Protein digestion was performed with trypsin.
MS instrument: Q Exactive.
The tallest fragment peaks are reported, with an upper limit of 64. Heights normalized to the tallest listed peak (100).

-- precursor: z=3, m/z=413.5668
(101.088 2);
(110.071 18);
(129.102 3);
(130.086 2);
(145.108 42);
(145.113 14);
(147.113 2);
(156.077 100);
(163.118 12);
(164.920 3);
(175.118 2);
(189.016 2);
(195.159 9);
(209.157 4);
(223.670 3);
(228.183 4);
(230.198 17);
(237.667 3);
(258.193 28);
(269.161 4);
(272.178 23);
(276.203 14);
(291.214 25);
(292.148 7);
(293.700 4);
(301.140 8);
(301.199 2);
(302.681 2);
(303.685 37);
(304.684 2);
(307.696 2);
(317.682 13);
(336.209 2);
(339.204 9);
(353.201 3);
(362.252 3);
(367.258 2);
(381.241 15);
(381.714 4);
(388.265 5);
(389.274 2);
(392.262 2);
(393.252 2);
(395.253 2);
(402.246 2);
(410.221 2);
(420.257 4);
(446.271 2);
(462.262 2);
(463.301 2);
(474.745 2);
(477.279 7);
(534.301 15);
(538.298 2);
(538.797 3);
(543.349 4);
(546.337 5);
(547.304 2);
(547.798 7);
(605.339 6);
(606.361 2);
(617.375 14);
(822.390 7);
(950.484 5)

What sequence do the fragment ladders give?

The precursor's neutral mass is 1237.679 Da, given m/z 413.5668 and charge 3+.

Start at 19.018 (water plus a proton) and follow the y series from the C-terminus:
y1 291.214: +272.196 = K(+144.10)
y2 420.257: +129.043 = E
y3 477.279: +57.022 = G
y4 534.301: +57.022 = G
y5 605.339: +71.038 = A
y7 822.390: +217.051 = a gap (could be C(+57.02) + G, in either order)
From the last y ion up to MH+: 416.30 = K(+144.10) with the terminal +144.10

Partial sequence: [+144.1021]-K[+144.1021][gap 217.051]AGGEK[+144.1021].

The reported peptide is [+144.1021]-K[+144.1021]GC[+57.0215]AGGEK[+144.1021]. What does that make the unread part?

217.051 = GC[+57.0215] (calculated 217.052)
Calculated mass 1237.681 Da; observed 1237.679 Da.

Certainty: 99%
Assigned peaks:
  291.214 y_1
  420.257 y_2
  477.279 y_3
  534.301 y_4
  605.339 y_5
  822.390 y_7
  209.157 b_1^2+
  237.667 b_2^2+
  317.682 b_3^2+
  353.201 b_4^2+
  381.714 b_5^2+
  410.221 b_6^2+
  474.745 b_7^2+
  402.246 y_2-H2O
  606.361 a_3
  145.108 intact tag